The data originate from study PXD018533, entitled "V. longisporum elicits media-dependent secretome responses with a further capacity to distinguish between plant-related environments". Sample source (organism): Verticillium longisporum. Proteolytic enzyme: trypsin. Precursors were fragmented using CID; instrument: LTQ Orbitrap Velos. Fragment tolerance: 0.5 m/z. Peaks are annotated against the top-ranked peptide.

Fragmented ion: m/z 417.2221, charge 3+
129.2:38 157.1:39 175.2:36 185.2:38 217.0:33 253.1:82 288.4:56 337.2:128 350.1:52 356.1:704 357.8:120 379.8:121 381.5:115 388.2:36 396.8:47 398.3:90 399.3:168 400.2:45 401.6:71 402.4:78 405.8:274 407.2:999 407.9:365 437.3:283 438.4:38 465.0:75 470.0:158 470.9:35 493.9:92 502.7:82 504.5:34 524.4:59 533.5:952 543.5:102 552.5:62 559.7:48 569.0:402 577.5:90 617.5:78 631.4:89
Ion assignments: {"577.5": "y5", "357.8": "y6(2+) +H", "407.2": "y7(2+) +V", "465.0": "y8(2+) +D", "533.5": "y9(2+) +H", "356.1": "y9(3+)", "569.0": "y10(2+) +A", "379.8": "y10(3+)", "185.2": "b2 +LA", "437.3": "b4 +HD", "337.2": "b6(2+) +VH", "401.6": "b7(2+) +E", "502.7": "b9(2+) +TT", "552.5": "b10(2+) +V", "398.3": "y7-18(2+)", "493.9": "b9-18(2+)", "543.5": "b10-18(2+)", "157.1": "a2", "438.4": "b4+i"}
Sequences that fit:
* LAHDVHETTVK [99%]
Mods: none
Molecular formula: C54H88N16O18
Theoretical neutral mass: 1248.6463 Da
Backbone bonds with an ion: 9 of 10
Termini: one end was not made by the enzyme
Order not shown by the fragments: none